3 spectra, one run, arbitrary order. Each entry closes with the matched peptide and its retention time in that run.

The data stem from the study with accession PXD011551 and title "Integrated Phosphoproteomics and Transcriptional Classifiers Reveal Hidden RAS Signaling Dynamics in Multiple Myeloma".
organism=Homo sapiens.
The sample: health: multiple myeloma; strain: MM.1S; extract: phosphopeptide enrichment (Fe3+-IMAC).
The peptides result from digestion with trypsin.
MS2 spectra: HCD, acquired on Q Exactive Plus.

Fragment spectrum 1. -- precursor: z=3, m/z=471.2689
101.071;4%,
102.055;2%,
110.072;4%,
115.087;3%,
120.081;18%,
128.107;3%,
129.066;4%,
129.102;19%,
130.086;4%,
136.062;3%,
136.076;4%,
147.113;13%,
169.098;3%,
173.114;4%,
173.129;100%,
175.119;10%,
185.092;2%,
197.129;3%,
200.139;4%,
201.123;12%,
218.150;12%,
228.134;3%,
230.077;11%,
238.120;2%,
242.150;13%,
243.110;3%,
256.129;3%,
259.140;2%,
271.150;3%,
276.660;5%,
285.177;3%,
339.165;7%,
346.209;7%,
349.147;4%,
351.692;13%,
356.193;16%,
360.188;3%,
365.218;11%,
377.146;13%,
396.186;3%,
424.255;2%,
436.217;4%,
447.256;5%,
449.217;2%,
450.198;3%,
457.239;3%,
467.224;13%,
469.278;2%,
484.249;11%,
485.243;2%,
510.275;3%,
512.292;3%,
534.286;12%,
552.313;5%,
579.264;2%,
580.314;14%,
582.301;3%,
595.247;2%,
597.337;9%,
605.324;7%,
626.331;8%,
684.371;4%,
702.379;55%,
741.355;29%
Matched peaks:
y1: 147.113
y2: 218.150
y4: 346.209
y5: 447.256
y6: 534.286
y7: 605.324
y8: 702.379
y8++: 351.692
b2: 129.066
b3: 242.150
b5: 484.249
b6: 597.337
y1-H2O: 129.102
y1-NH3: 130.086
y2-H2O: 200.139
y2-NH3: 201.123
y8-H2O: 684.371
b5-NH3: 467.224
b6-NH3: 580.314
a2: 101.071
int PAS-H2O: 238.120
int PAS: 256.129
int LQN: 356.193
int LQNI: 469.278
What it could be:
1. GALQNIIPASTGAAK | 0.98
RT: 151.4 min

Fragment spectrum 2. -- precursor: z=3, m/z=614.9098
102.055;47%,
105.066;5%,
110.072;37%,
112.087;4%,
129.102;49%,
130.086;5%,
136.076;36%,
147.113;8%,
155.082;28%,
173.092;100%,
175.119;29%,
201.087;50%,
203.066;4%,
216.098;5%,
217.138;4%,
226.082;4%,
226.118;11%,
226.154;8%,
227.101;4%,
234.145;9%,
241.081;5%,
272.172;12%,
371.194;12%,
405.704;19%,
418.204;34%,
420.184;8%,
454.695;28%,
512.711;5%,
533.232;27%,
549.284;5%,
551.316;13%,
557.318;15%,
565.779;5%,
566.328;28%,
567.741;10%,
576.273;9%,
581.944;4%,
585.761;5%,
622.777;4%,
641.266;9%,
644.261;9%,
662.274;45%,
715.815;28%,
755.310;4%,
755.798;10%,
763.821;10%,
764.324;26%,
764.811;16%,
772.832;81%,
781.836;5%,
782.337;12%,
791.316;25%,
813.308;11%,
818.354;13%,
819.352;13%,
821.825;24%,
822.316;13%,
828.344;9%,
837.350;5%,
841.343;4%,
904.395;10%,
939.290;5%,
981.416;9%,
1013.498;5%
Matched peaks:
y1: 175.119
y3: 418.204
y4: 533.232
y5: 662.274
y6: 791.316
y7: 904.395
y13++: 821.825
b2: 201.087
y5-H2O: 644.261
y10-H3PO4++: 622.777
y12-H3PO4++: 715.815
y12-H2O++: 755.798
y13-H3PO4++: 772.832
y13-NH3++: 813.308
y14-H3PO4++: 837.350
b8-H3PO4: 841.343
a2: 173.092
E immonium: 102.055
R-NH3 immonium: 112.087
What it could be:
1. AENGERS(ph)DLEEDNER | 0.99
RT: 52.9 min

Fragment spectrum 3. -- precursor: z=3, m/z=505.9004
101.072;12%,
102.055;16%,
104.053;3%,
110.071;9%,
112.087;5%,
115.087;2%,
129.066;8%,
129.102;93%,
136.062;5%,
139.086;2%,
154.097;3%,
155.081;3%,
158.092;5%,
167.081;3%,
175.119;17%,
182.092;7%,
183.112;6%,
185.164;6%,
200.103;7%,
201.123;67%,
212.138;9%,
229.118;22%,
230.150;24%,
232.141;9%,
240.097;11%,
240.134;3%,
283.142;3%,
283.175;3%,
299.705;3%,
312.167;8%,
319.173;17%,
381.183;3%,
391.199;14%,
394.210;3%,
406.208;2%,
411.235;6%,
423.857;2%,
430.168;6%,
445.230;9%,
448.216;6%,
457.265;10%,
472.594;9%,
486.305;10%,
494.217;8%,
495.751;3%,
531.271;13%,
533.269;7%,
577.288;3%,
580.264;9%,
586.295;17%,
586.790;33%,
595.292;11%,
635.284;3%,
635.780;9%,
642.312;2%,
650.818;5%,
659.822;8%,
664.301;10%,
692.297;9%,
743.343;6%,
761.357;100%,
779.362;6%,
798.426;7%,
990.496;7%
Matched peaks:
y1: 175.119
y2: 232.141
y3: 319.173
y4: 448.216
y7++: 430.168
y8++: 494.217
y10++: 580.264
b2: 229.118
y1-NH3: 158.092
y6-H3PO4: 664.301
y7-H3PO4: 761.357
y7-H3PO4++: 381.183
y8-H3PO4++: 445.230
y9-H3PO4: 990.496
y9-H3PO4++: 495.751
y10-H3PO4++: 531.271
y11-H2O++: 635.284
y11-NH3++: 635.780
y12-H3PO4++: 659.822
a2: 201.123
int QA: 200.103
int TK-H2O: 212.138
int TK: 230.150
Q immonium: 101.072
E immonium: 102.055
R-NH3 immonium: 112.087
What it could be:
1. VEQATKPS(ph)FESGR | 0.99
RT: 72.4 min